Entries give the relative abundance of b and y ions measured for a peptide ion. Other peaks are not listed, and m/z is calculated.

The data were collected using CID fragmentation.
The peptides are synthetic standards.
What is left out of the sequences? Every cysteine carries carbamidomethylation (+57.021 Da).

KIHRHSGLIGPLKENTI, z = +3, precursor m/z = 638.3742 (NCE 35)
peak_mz:190.126; y:1; annotation:b3++
peak_mz:233.150; y:16; annotation:y2
peak_mz:242.186; y:26; annotation:b2
peak_mz:268.177; y:10; annotation:b4++
peak_mz:336.706; y:16; annotation:b5++
peak_mz:347.193; y:2; annotation:y3
peak_mz:359.211; y:7; annotation:y6++
peak_mz:379.245; y:15; annotation:b3
peak_mz:380.222; y:32; annotation:b6++
peak_mz:407.737; y:76; annotation:y7++
peak_mz:436.248; y:25; annotation:y8++
peak_mz:465.275; y:367; annotation:b8++
peak_mz:476.235; y:15; annotation:y4
peak_mz:492.790; y:25; annotation:y9++
peak_mz:521.817; y:999; annotation:b9++
peak_mz:535.346; y:62; annotation:b4
peak_mz:549.332; y:36; annotation:y10++
peak_mz:550.328; y:691; annotation:b10++
peak_mz:577.843; y:18; annotation:y11++
peak_mz:598.854; y:43; annotation:b11++
peak_mz:604.330; y:89; annotation:y5
peak_mz:621.359; y:122; annotation:y12++
peak_mz:655.396; y:247; annotation:b12++
peak_mz:672.405; y:28; annotation:b5
peak_mz:689.888; y:48; annotation:y13++
peak_mz:717.414; y:17; annotation:y6
peak_mz:719.444; y:153; annotation:b13++
peak_mz:759.437; y:31; annotation:b6
peak_mz:767.939; y:104; annotation:y14++
peak_mz:783.965; y:92; annotation:b14++
peak_mz:814.467; y:319; annotation:y7
peak_mz:816.459; y:33; annotation:b7
peak_mz:836.468; y:487; annotation:y15++
peak_mz:840.986; y:167; annotation:b15++
peak_mz:871.488; y:572; annotation:y8
peak_mz:891.510; y:70; annotation:b16++
peak_mz:893.010; y:234; annotation:y16++
peak_mz:929.543; y:56; annotation:b8
peak_mz:984.572; y:128; annotation:y9
peak_mz:1042.627; y:49; annotation:b9
peak_mz:1097.656; y:10; annotation:y10
peak_mz:1099.648; y:38; annotation:b10
peak_mz:1154.678; y:15; annotation:y11
peak_mz:1196.701; y:2; annotation:b11
peak_mz:1241.710; y:17; annotation:y12
peak_mz:1309.785; y:1; annotation:b12
peak_mz:1378.769; y:4; annotation:y13

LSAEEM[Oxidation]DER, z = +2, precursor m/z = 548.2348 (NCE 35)
peak_mz:175.119; y:84; annotation:y1
peak_mz:201.123; y:277; annotation:b2
peak_mz:272.160; y:35; annotation:b3
peak_mz:283.616; y:7; annotation:y4++
peak_mz:304.162; y:627; annotation:y2
peak_mz:348.137; y:41; annotation:y5++
peak_mz:401.203; y:181; annotation:b4
peak_mz:412.658; y:43; annotation:y6++
peak_mz:419.188; y:174; annotation:y3
peak_mz:448.177; y:875; annotation:y7++
peak_mz:491.693; y:409; annotation:y8++
peak_mz:530.246; y:274; annotation:b5
peak_mz:566.224; y:346; annotation:y4
peak_mz:677.281; y:121; annotation:b6
peak_mz:695.266; y:772; annotation:y5
peak_mz:792.308; y:466; annotation:b7
peak_mz:824.309; y:510; annotation:y6
peak_mz:895.346; y:999; annotation:y7
peak_mz:921.351; y:74; annotation:b8
peak_mz:982.378; y:294; annotation:y8

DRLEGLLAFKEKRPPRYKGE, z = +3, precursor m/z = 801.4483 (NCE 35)
peak_mz:272.135; y:46; annotation:b2
peak_mz:286.145; y:35; annotation:b5++
peak_mz:333.177; y:33; annotation:y3
peak_mz:375.201; y:17; annotation:y6++
peak_mz:385.219; y:41; annotation:b3
peak_mz:399.229; y:58; annotation:b7++
peak_mz:496.240; y:52; annotation:y4
peak_mz:501.778; y:85; annotation:y8++
peak_mz:508.282; y:24; annotation:b9++
peak_mz:514.262; y:172; annotation:b4
peak_mz:565.825; y:959; annotation:y9++
peak_mz:571.283; y:50; annotation:b5
peak_mz:572.330; y:16; annotation:b10++
peak_mz:630.346; y:104; annotation:y10++
peak_mz:652.341; y:108; annotation:y5
peak_mz:684.367; y:142; annotation:b6
peak_mz:694.394; y:85; annotation:y11++
peak_mz:700.898; y:164; annotation:b12++
peak_mz:749.394; y:81; annotation:y6
peak_mz:767.928; y:96; annotation:y12++
peak_mz:803.447; y:2; annotation:y13++
peak_mz:827.475; y:11; annotation:b14++
peak_mz:846.447; y:584; annotation:y7
peak_mz:859.989; y:225; annotation:y14++
peak_mz:868.489; y:134; annotation:b8
peak_mz:876.002; y:56; annotation:b15++
peak_mz:916.531; y:88; annotation:y15++
peak_mz:945.041; y:910; annotation:y16++
peak_mz:954.052; y:999; annotation:b16++
peak_mz:1002.548; y:84; annotation:y8
peak_mz:1015.557; y:247; annotation:b9
peak_mz:1035.584; y:9; annotation:b17++
peak_mz:1066.105; y:612; annotation:y18++
peak_mz:1099.631; y:35; annotation:b18++
peak_mz:1128.142; y:118; annotation:b19++
peak_mz:1130.643; y:65; annotation:y9
peak_mz:1143.652; y:157; annotation:b10
peak_mz:1259.686; y:14; annotation:y10
peak_mz:1272.695; y:247; annotation:b11
peak_mz:1387.781; y:2; annotation:y11
peak_mz:1400.790; y:23; annotation:b12

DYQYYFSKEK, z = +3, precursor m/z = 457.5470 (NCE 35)
peak_mz:147.113; y:15; annotation:y1
peak_mz:246.145; y:5; annotation:y4++
peak_mz:276.155; y:18; annotation:y2
peak_mz:279.098; y:104; annotation:b2
peak_mz:319.679; y:33; annotation:y5++
peak_mz:401.211; y:83; annotation:y6++
peak_mz:404.250; y:24; annotation:y3
peak_mz:407.156; y:41; annotation:b3
peak_mz:482.742; y:365; annotation:y7++
peak_mz:491.282; y:25; annotation:y4
peak_mz:546.772; y:999; annotation:y8++
peak_mz:570.219; y:15; annotation:b4
peak_mz:612.764; y:10; annotation:b9++
peak_mz:628.303; y:30; annotation:y9++
peak_mz:638.351; y:32; annotation:y5
peak_mz:733.283; y:8; annotation:b5
peak_mz:801.414; y:14; annotation:y6
peak_mz:964.477; y:1; annotation:y7
peak_mz:967.383; y:1; annotation:b7
peak_mz:1095.478; y:1; annotation:b8

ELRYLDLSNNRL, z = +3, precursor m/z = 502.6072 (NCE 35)
peak_mz:243.134; y:15; annotation:b2
peak_mz:258.648; y:62; annotation:y4++
peak_mz:281.653; y:1; annotation:b4++
peak_mz:288.203; y:33; annotation:y2
peak_mz:302.164; y:347; annotation:y5++
peak_mz:338.195; y:27; annotation:b5++
peak_mz:358.706; y:322; annotation:y6++
peak_mz:395.708; y:52; annotation:b6++
peak_mz:399.235; y:13; annotation:b3
peak_mz:402.246; y:208; annotation:y3
peak_mz:416.220; y:87; annotation:y7++
peak_mz:452.250; y:218; annotation:b7++
peak_mz:472.762; y:69; annotation:y8++
peak_mz:495.766; y:20; annotation:b8++
peak_mz:516.289; y:853; annotation:y4
peak_mz:552.788; y:40; annotation:b9++
peak_mz:554.293; y:6; annotation:y9++
peak_mz:562.298; y:4; annotation:b4
peak_mz:603.321; y:999; annotation:y5
peak_mz:609.809; y:5; annotation:b10++
peak_mz:632.344; y:57; annotation:y10++
peak_mz:675.382; y:38; annotation:b5
peak_mz:687.860; y:128; annotation:b11++
peak_mz:688.886; y:35; annotation:y11++
peak_mz:716.405; y:99; annotation:y6
peak_mz:790.409; y:162; annotation:b6
peak_mz:831.432; y:53; annotation:y7
peak_mz:903.493; y:71; annotation:b7
peak_mz:944.516; y:1; annotation:y8
peak_mz:990.525; y:8; annotation:b8

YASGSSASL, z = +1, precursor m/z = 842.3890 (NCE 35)
peak_mz:235.108; y:3; annotation:b2
peak_mz:290.171; y:12; annotation:y3
peak_mz:322.140; y:31; annotation:b3
peak_mz:377.203; y:22; annotation:y4
peak_mz:379.161; y:27; annotation:b4
peak_mz:464.235; y:72; annotation:y5
peak_mz:466.193; y:139; annotation:b5
peak_mz:521.257; y:177; annotation:y6
peak_mz:553.225; y:197; annotation:b6
peak_mz:608.289; y:999; annotation:y7
peak_mz:624.262; y:889; annotation:b7
peak_mz:679.326; y:46; annotation:y8
peak_mz:711.294; y:659; annotation:b8

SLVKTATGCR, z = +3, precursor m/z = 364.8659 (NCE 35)
peak_mz:168.078; y:1; annotation:y2++
peak_mz:175.119; y:2; annotation:y1
peak_mz:196.589; y:6; annotation:y3++
peak_mz:201.123; y:160; annotation:b2
peak_mz:247.113; y:18; annotation:y4++
peak_mz:265.171; y:2; annotation:b5++
peak_mz:282.632; y:1; annotation:y5++
peak_mz:300.192; y:17; annotation:b3
peak_mz:300.689; y:17; annotation:b6++
peak_mz:333.155; y:3; annotation:y6++
peak_mz:335.150; y:5; annotation:y2
peak_mz:351.213; y:15; annotation:b7++
peak_mz:392.171; y:31; annotation:y3
peak_mz:397.203; y:51; annotation:y7++
peak_mz:446.737; y:999; annotation:y8++
peak_mz:459.739; y:1; annotation:b9++
peak_mz:493.219; y:13; annotation:y4
peak_mz:503.279; y:14; annotation:y9++
peak_mz:529.334; y:2; annotation:b5
peak_mz:564.256; y:2; annotation:y5
peak_mz:600.372; y:8; annotation:b6
peak_mz:665.304; y:10; annotation:y6
peak_mz:701.419; y:1; annotation:b7
peak_mz:758.441; y:1; annotation:b8
peak_mz:793.398; y:1; annotation:y7